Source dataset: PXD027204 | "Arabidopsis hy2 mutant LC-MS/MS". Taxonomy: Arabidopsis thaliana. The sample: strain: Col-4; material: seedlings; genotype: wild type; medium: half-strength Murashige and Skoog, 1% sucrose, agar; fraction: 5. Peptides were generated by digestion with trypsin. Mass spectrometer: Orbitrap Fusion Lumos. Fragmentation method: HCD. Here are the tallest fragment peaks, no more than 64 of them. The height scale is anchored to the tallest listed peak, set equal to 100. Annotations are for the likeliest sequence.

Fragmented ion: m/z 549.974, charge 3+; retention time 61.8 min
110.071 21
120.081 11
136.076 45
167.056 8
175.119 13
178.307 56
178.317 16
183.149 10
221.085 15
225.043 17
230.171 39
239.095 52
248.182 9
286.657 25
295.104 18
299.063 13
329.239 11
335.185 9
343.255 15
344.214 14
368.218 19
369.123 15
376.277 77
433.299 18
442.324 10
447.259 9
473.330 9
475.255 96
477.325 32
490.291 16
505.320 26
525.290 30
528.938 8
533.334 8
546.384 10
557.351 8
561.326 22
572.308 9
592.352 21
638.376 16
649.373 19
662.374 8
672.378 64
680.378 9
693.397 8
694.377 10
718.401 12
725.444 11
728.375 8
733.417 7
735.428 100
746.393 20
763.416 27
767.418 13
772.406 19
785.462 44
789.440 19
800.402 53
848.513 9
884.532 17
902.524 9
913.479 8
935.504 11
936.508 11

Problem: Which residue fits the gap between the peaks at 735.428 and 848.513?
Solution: Difference 113.085, in line with leucine or isoleucine (L/I) (residue mass 113.084).

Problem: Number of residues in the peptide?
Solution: A total of 12 residues.

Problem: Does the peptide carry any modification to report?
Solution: Yep: a TMT 6/10/11-plex tag on the N-terminus.

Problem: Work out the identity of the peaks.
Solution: 110.071: immonium H, 175.119: y1+, 230.171: intact tag, 344.214: b1+, 368.218: y6++, 447.259: a2+, 475.255: b2+, 525.290: y4+, 572.308: b3+, 638.376: y5+, 649.373: int PPMLPI, 718.401: y6-NH3+, 735.428: y6+, 772.406: a5+, 800.402: b5+, 848.513: y7+, 913.479: b6+

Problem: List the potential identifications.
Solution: [+229.1629]-NMPPMLPINHVR (very strong)

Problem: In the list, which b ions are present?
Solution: b1, b2, b3, b5 and b6.

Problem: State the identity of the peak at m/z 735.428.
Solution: The annotation at m/z 735.428 is y6+, which stands for the last 6 residues (PINHVR), charge 1+.

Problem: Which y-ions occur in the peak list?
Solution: y1, y4, y5, y6 and y7.